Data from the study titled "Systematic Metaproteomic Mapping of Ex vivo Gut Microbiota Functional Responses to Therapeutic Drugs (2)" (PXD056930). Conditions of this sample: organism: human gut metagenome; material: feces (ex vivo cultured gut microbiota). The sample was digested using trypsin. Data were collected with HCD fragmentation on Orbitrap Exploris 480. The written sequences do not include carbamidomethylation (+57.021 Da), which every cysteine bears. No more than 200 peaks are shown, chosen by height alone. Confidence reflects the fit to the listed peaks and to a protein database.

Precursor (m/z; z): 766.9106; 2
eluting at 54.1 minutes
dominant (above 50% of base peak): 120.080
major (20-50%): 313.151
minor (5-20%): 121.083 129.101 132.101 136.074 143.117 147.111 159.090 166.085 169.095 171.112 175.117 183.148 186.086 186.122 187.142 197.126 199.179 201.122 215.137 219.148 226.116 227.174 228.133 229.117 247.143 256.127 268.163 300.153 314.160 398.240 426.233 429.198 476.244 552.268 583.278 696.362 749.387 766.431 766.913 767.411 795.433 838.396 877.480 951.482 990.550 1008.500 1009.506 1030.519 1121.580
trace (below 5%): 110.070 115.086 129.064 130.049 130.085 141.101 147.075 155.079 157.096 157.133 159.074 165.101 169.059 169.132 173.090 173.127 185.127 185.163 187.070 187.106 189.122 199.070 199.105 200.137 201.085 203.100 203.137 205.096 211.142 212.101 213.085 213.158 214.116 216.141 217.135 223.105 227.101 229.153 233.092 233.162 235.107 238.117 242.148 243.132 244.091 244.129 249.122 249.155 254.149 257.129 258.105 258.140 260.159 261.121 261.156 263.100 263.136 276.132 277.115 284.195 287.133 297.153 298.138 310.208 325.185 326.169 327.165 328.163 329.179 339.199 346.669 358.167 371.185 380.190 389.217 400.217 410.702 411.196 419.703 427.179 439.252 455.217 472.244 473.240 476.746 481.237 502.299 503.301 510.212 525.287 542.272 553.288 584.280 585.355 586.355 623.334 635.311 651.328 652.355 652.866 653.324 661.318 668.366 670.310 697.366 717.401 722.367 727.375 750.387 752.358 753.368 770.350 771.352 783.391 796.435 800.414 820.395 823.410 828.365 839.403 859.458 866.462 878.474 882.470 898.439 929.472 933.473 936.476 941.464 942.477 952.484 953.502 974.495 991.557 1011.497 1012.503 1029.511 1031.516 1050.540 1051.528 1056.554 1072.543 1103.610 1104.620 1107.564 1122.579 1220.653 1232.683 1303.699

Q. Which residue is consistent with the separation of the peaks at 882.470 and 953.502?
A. Observed difference: 71.032. Matching residue: alanine (A). Residue mass: 71.037.

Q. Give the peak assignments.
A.
166.09  y(1) +F
313.15  y(2) +F
882.47  y(8)
953.50  y(9) +A
1107.56  y(11) +PG
171.11  b(2) +GL
268.16  b(3) +P
339.20  b(4) +A
426.23  b(5) +S
722.37  b(9)
1008.50  b(12) +TGQ
1121.58  b(13) +I
1220.65  b(14) +V
936.48  y(9)-NH3
143.12  a(2)
226.12  int(PGA)
238.12  int(PAS-H2O)
256.13  int(PAS)
287.13  int(TGQ)
297.15  int(PGAA)
358.17  int(ATGQ)
400.22  int(TGQI)
455.22  int(PGAATG)
481.24  int(PASPGA)
120.08  immonium F
121.08  immonium F iso1
257.13  int(PAS) iso1
1009.51  b(12) iso1
1122.58  b(13) iso1

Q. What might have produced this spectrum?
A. GLPASPGAATGQIVFF [very strong, 99%]